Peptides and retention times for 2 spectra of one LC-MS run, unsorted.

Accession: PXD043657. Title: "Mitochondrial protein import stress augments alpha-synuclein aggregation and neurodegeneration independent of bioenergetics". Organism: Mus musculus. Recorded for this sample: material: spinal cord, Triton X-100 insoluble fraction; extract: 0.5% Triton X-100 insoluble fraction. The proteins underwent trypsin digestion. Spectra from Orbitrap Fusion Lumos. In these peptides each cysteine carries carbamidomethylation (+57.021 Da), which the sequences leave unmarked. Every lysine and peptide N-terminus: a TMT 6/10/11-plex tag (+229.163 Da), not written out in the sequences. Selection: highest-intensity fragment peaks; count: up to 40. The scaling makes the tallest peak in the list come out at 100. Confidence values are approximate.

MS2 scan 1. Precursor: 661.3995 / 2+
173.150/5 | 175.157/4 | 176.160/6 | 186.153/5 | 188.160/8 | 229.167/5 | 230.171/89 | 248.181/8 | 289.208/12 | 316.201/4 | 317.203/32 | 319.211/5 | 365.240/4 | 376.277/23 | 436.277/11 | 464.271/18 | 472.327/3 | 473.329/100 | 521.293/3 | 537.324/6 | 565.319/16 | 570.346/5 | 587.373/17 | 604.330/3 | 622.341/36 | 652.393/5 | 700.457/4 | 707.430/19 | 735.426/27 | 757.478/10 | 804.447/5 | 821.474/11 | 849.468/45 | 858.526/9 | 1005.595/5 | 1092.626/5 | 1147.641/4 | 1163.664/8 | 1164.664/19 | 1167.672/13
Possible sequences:
  SFTGLNPK (99%)
Peaks accounted for: whole tag 230.171, a1 289.208, b1 317.203, y1 376.277, a2 436.277, b2 464.271, y2 473.329, a3 537.324, b3 565.319, y3-NH3 570.346, y3 587.373, b4-H2O 604.330, b4 622.341, parent-H2O++ 652.393, y4 700.457, a5 707.430, b5 735.426, y5 757.478, a6 821.474, b6 849.468, y6 858.526, y7 1005.595
Eluted at 69.3 min

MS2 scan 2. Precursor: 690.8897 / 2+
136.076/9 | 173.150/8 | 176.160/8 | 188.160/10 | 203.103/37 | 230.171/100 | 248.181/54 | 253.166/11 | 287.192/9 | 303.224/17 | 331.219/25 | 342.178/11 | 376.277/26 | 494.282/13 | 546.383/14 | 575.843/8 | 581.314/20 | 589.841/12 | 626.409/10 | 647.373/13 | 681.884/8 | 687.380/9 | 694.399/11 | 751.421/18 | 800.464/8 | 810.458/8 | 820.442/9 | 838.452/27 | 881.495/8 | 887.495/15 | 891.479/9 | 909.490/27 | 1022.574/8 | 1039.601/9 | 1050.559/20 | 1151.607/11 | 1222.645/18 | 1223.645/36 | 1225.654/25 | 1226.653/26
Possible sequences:
  TYSLGSALRPS (99%)
Peaks accounted for: immonium Y 136.076, y2 203.103, whole tag 230.171, a1 303.224, b1 331.219, y3-NH3 342.178, b2 494.282, b3 581.314, b9++ 589.841, parent-H2O++ 681.884, y7 687.380, b4 694.399, b5 751.421, y8 800.464, a6 810.458, b6-H2O 820.442, b6 838.452, a7 881.495, y9 887.495, b7-H2O 891.479, b7 909.490, b8 1022.574, y10 1050.559
Eluted at 78.6 min